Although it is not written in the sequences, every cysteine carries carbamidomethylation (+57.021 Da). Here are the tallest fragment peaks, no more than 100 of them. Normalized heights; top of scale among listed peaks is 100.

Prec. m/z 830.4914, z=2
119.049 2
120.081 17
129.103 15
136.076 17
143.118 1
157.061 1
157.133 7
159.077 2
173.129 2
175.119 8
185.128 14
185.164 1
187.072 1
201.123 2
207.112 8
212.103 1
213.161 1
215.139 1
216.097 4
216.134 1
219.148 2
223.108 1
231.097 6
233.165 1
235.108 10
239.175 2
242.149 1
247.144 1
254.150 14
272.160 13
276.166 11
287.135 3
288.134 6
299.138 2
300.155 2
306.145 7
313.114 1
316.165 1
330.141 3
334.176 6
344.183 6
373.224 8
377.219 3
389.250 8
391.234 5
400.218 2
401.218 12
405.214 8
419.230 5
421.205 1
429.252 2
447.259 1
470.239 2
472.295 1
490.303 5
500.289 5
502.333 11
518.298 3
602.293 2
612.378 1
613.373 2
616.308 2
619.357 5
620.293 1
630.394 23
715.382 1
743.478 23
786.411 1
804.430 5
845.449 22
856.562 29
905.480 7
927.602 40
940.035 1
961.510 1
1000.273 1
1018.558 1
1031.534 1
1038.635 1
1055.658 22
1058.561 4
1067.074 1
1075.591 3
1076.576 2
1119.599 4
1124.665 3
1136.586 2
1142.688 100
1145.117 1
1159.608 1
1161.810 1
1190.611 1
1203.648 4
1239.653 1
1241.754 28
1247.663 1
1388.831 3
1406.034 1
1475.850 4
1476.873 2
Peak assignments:
y1 175.119
y2 276.166
y3 389.250
y4 502.333
y5 630.394
y6 743.478
y7 856.562
y8 927.602
y9 1055.658
y10 1142.688
y11 1241.754
y12 1388.831
y13 1475.850
b2 185.128
b3 272.160
b4 419.230
b5 518.298
b8 804.430
y5-H2O 612.378
y5-NH3 613.373
y9-NH3 1038.635
b3-H2O 254.150
b4-H2O 401.218
b5-H2O 500.289
b7-H2O 715.382
b8-H2O 786.411
a2 157.133
a4 391.234
a5 490.303
AS internal 159.077
SF-CO internal 207.112
LT internal 215.139
SQ internal 216.097
FV-CO internal 219.148
SF internal 235.108
IQ internal 242.149
FV internal 247.144
SQA internal 287.135
ASF-H2O internal 288.134
ASF internal 306.145
SFV-H2O internal 316.165
SFV internal 334.176
SQAL internal 400.218
ASFV internal 405.214
SFVS internal 421.205
imm(F) 120.081
Interpretation: LASFVSQALIQLLTR, 99%
Molecular formula: C76H130N20O21; Theoretical neutral mass: 1658.9719 Da; Explained intensity: 75%; Cleavages seen: 13 of 14; Measured neutral mass: 1658.968 Da; Residues whose order the peaks leave open: L1-A2

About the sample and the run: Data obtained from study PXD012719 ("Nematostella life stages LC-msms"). The analysed material came from Nematostella vectensis. The peptides result from digestion with trypsin. Data acquired on Q Exactive. Where isotope peaks gave a fragment's charge, it was converted to its singly charged m/z.